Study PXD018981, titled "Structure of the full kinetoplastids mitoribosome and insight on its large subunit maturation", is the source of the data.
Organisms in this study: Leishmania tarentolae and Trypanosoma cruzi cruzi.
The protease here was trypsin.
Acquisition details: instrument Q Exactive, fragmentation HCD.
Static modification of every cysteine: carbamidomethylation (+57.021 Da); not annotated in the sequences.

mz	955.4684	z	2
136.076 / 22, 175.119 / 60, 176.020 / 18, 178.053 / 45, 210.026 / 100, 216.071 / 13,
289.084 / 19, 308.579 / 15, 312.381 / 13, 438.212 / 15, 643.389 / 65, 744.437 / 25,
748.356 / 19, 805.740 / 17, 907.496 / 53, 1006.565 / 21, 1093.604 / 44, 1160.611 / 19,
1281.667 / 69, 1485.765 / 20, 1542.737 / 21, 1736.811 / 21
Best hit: YGFGGFGMSVYTPKKDR [very high, 99%]
Mods: none; Theoretical neutral mass: 1908.9193 Da; Precursor error: +1.6 ppm; Bond coverage: 8 of 16; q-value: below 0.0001; Precursor neutral mass: 1908.922 Da; Order not fixed by the main ion series: Y1-G4, G5-F6, G7-M8, P13-D16
Ions assigned:
136.076 / 22 <Y immonium>, 175.119 / 60 <y1>, 176.020 / 18 <unknown>, 178.053 / 45 <unknown>, 210.026 / 100 <unknown>, 216.071 / 13 <unknown>,
289.084 / 19 <unknown>, 308.579 / 15 <unknown>, 312.381 / 13 <unknown>, 438.212 / 15 <unknown>, 643.389 / 65 <y5>, 744.437 / 25 <y6>,
748.356 / 19 <unknown>, 805.740 / 17 <unknown>, 907.496 / 53 <y7>, 1006.565 / 21 <y8>, 1093.604 / 44 <y9>, 1160.611 / 19 <unknown>,
1281.667 / 69 <y11>, 1485.765 / 20 <y13>, 1542.737 / 21 <unknown>, 1736.811 / 21 <unknown>